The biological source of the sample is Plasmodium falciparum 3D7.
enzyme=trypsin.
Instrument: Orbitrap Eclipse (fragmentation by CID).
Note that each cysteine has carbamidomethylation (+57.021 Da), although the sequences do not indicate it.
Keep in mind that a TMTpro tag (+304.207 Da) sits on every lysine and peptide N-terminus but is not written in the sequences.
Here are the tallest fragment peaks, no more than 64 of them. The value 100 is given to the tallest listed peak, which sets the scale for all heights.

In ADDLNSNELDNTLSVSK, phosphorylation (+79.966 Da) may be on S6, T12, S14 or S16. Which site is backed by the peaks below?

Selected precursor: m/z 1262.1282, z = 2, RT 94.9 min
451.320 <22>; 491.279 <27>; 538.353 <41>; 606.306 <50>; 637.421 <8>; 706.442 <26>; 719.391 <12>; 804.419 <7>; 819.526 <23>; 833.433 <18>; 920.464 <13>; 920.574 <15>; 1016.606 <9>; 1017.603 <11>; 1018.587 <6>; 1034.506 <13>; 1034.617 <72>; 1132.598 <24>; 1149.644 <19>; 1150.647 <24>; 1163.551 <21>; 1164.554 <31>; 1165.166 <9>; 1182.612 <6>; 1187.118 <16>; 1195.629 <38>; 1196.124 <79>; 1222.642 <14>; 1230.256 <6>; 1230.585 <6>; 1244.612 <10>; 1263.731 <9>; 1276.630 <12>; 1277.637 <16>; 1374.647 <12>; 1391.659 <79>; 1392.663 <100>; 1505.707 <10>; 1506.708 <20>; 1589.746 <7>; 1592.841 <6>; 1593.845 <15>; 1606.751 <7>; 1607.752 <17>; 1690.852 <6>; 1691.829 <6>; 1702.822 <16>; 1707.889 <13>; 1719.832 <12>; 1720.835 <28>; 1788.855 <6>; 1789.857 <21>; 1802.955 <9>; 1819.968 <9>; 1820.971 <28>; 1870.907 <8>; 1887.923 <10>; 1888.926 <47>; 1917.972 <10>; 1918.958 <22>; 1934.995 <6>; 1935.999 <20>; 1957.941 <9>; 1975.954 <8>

The fragment evidence, y4 at 804.419, b12 at 1606.751 and b13 at 1719.832, agrees with S14 but not with T12. Evidence: y2 at 538.353 and y3 at 637.421. Fits S14. Does not fit S16. y7 at 1132.598, b8 at 1163.551 and b10 at 1391.659: consistent with S14, not with S6. Position of the modification: S14. Written out: ADDLNSNELDNTLS(ph)VSK.

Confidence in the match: 99%
Peak labels: {"451.32": "y1", "491.28": "b2", "538.35": "y2", "606.31": "b3", "637.42": "y3", "706.44": "y4-H3PO4", "719.39": "b4", "804.42": "y4", "819.53": "y5-H3PO4", "833.43": "b5", "920.46": "b6", "920.57": "y6-H3PO4", "1034.51": "b7", "1034.62": "y7-H3PO4", "1132.60": "y7", "1149.64": "y8-H3PO4", "1150.65": "y8-H3PO4 M+1", "1163.55": "b8", "1230.59": "y8-NH3", "1276.63": "b9", "1277.64": "b9 M+1", "1374.65": "b10-NH3", "1391.66": "b10", "1392.66": "b10 M+1", "1505.71": "b11", "1592.84": "y12-H3PO4", "1606.75": "b12", "1702.82": "b13-NH3", "1719.83": "b13", "1788.86": "b14-H3PO4", "1819.97": "y14-H3PO4", "1887.92": "b15-H3PO4", "1935.00": "y15-H3PO4"}